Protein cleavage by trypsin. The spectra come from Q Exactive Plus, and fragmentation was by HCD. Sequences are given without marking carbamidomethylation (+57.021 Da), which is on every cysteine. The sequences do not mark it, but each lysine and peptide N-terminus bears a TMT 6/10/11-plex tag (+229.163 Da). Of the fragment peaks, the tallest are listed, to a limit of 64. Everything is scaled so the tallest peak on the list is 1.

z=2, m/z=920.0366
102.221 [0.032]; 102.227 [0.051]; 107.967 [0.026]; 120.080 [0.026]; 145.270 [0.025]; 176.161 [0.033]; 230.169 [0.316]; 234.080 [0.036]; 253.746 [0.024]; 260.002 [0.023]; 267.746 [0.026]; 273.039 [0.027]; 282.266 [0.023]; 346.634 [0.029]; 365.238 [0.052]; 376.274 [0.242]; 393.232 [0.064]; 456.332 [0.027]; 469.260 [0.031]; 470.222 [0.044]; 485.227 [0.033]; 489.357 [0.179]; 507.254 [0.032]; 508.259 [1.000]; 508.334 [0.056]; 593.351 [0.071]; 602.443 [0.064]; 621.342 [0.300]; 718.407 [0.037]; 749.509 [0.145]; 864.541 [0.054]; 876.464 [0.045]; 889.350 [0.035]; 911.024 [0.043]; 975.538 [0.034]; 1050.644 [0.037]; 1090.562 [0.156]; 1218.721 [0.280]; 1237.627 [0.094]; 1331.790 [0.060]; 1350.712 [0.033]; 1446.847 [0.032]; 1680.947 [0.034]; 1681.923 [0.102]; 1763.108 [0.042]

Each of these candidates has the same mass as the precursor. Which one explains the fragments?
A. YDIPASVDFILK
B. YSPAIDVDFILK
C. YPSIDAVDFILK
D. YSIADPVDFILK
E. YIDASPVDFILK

A: YDIPASVDFILK.

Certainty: 0.99
Peak labels:
120.080	imm(F)
230.169	whole tag
365.238	a1
376.274	y1
393.232	b1
470.222	int(PASVD)
489.357	y2
508.259	b2
593.351	a3
602.443	y3
621.342	b3
718.407	b4
749.509	y4
864.541	y5
876.464	b6
911.024	p-H2O^2
975.538	b7
1050.644	y7
1090.562	b8
1218.721	y9
1237.627	b9
1331.790	y10
1350.712	b10
1446.847	y11